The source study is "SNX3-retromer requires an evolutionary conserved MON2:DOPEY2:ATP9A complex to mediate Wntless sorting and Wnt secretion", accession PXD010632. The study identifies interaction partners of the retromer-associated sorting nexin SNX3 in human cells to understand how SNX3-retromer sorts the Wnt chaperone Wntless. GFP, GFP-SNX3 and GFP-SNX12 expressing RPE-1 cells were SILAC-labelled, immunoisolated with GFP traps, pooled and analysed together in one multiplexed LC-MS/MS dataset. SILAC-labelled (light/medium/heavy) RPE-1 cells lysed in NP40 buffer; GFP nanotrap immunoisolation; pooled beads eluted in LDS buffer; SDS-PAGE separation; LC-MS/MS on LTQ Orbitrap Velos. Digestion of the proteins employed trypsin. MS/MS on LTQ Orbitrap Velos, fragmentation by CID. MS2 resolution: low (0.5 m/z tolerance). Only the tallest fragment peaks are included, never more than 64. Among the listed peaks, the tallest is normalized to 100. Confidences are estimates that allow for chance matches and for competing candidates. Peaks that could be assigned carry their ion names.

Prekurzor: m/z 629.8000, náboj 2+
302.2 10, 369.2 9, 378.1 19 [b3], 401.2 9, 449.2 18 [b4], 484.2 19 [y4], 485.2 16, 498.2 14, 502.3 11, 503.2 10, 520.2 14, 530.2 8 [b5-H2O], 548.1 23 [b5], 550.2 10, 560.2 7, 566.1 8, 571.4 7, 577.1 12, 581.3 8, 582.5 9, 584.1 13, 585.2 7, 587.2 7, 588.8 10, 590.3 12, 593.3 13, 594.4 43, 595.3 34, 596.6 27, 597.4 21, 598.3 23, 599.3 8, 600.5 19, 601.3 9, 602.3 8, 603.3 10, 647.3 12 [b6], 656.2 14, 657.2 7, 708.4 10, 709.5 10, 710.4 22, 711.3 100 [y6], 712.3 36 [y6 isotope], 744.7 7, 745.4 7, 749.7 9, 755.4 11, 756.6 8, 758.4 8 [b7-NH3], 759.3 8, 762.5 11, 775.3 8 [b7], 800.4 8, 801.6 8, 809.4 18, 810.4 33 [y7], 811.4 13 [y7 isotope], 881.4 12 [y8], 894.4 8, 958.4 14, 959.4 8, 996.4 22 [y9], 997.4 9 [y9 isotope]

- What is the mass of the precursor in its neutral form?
  A neutral mass of 1257.585 Da follows from (m/z − 1.00728) × 2.

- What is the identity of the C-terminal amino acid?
  K, that is, lysine.

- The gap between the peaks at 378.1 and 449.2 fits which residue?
  The spacing of 71.1 matches alanine (A), whose residue mass is 71.0.

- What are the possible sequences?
  1. FDDAVVQSDMK[+4.0251] 0.99

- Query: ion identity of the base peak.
  That's y6 at m/z 711.3, in other words the last 6 residues (VQSDMK), charge 1+.

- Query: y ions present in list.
  y4, y6, y7, y8 and y9.

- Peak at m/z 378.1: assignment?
  m/z 378.1 corresponds to b3, i.e. the first 3 residues (FDD), charge 1+.

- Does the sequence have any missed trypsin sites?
  Missed sites: 0.